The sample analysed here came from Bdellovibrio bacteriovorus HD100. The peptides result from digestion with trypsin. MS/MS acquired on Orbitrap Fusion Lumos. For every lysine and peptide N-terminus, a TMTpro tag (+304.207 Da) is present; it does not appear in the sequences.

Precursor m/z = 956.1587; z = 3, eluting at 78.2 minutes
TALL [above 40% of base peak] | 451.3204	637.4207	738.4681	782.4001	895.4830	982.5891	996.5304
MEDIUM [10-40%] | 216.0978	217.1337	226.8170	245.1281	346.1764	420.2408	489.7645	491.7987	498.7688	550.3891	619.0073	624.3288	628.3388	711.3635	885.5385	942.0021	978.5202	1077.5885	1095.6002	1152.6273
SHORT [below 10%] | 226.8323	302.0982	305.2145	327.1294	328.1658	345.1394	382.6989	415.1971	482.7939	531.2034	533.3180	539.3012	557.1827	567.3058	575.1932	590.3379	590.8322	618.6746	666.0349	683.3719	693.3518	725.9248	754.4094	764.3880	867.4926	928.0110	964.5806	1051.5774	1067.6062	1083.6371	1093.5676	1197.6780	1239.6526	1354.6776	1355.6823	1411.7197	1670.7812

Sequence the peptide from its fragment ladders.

The precursor ion at m/z 956.1587 carries charge 3+, so its neutral mass is 2865.454 Da.

Stepping through the y ions from the C-terminus, beginning from water plus a proton (19.018):
y1 451.3204: +432.3026 = K(+304.21)
y2 550.3891: +99.0687 = V
y3 637.4207: +87.0316 = S
y4 738.4681: +101.0474 = T
y5 885.5385: +147.0704 = F
y6 982.5891: +97.0506 = P
y7 1083.6371: +101.0480 = T
y8 1197.6780: +114.0409 = N
From the final y ion to the full peptide (MH+): 1668.78 = a gap, left open

b ladder as read from the N-terminus, with a proton (1.007) as the base:
b1 420.2408: +419.2335 = D with the terminal +304.21
b2 567.3058: +147.0650 = F
b3 624.3288: +57.0230 = G
b4 711.3635: +87.0347 = S
b5 782.4001: +71.0366 = A
b6 895.4830: +113.0829 = L/I
b7 996.5304: +101.0474 = T
b8 1095.6002: +99.0698 = V
b9 1152.6273: +57.0271 = G
b10 1239.6526: +87.0253 = S
b11 1354.6776: +115.0250 = D

From b 1354.6776, y 1197.6780 and the neutral mass: 315.11 = tentatively E + W, order unknown

Reading, N- to C-terminus: DFGSALTVGSD[315.11]NTPFTSVK (unresolved stretches are given as masses). Any L could be I.

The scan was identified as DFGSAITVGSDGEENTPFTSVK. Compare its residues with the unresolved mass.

GEE accounts for the 315.11 gap (calc. 315.107).
Whole peptide: calculated 2865.453 Da, measured 2865.454.

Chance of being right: 0.99
Ion assignments: 451.3204 [y1+ +K] | 550.3891 [y2+ +V] | 637.4207 [y3+ +S] | 738.4681 [y4+ +T] | 885.5385 [y5+ +F] | 982.5891 [y6+ +P] | 491.7987 [y6++] | 1083.6371 [y7+ +T] | 1197.6780 [y8+ +N] | 420.2408 [b1+ +D] | 567.3058 [b2+ +F] | 624.3288 [b3+ +G] | 711.3635 [b4+ +S] | 782.4001 [b5+ +A] | 895.4830 [b6+ +I] | 996.5304 [b7+ +T] | 1095.6002 [b8+ +V] | 1152.6273 [b9+ +G] | 1239.6526 [b10+ +S] | 1354.6776 [b11+ +D] | 964.5806 [y6-H2O+] | 482.7939 [y6-H2O++] | 533.3180 [y7-H2O++] | 590.3379 [y8-H2O++] | 590.8322 [y8-NH3++] | 693.3518 [b4-H2O+] | 764.3880 [b5-H2O+] | 978.5202 [b7-H2O+] | 1077.5885 [b8-H2O+] | 683.3719 [a4+] | 754.4094 [a5+] | 867.4926 [a6+] | 1067.6062 [a8+] | 216.0978 [internal NT] | 217.1337 [internal PF-CO] | 245.1281 [internal PF] | 302.0982 [internal DGE] | 327.1294 [internal ENT-H2O] | 328.1658 [internal TPF-H2O] | 345.1394 [internal ENT] | 346.1764 [internal TPF] | 305.2145 [tag ion] | 1355.6823 [b11+ isotope]